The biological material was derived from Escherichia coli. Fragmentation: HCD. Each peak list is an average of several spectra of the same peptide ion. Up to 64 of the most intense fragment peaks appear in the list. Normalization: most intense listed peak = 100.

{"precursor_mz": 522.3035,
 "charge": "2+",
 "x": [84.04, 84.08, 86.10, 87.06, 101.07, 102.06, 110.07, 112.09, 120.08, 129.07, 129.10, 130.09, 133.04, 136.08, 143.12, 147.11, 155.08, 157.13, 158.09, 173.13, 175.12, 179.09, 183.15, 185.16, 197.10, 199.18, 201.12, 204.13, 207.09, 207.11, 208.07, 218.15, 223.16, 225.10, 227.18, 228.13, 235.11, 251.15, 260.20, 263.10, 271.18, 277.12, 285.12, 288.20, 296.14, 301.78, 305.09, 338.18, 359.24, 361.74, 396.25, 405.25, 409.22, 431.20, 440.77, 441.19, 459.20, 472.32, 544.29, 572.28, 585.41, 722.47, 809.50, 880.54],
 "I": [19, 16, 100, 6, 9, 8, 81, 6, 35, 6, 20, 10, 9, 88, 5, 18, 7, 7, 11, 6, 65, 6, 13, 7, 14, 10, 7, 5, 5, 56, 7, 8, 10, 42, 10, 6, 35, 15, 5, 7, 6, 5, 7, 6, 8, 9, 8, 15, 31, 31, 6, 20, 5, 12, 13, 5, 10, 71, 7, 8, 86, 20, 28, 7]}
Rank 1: YASHLIALR
Est. probability: 99%
Mods: none
Calculated mass: 1042.5924 Da
From protein: Ferric enterobactin transport ATP-binding protein FepC (fepC, P23878)
Location: 210-218
Residues whose order the peaks leave open: none
Fragment matches: 175.12 -> y1, 288.20 -> y2, 359.24 -> y3, 472.32 -> y4, 585.41 -> y5, 722.47 -> y6, 361.74 -> y6^2, 809.50 -> y7, 405.25 -> y7^2, 880.54 -> y8, 440.77 -> y8^2, 235.11 -> b2, 459.20 -> b4, 572.28 -> b5, 158.09 -> y1-NH3, 271.18 -> y2-NH3, 396.25 -> y7-H2O^2, 441.19 -> b4-H2O, 207.11 -> a2, 431.20 -> a4, 544.29 -> a5, 197.10 -> internal SH-CO, 199.18 -> internal LI-CO, 207.09 -> internal SH-H2O, 223.16 -> internal HL-CO, 225.10 -> internal SH, 227.18 -> internal LI, 251.15 -> internal HL, 296.14 -> internal ASH, 338.18 -> internal SHL, 409.22 -> internal ASHL, 86.10 -> imm. L/I, 110.07 -> imm. H, 112.09 -> imm. R-NH3, 136.08 -> imm. Y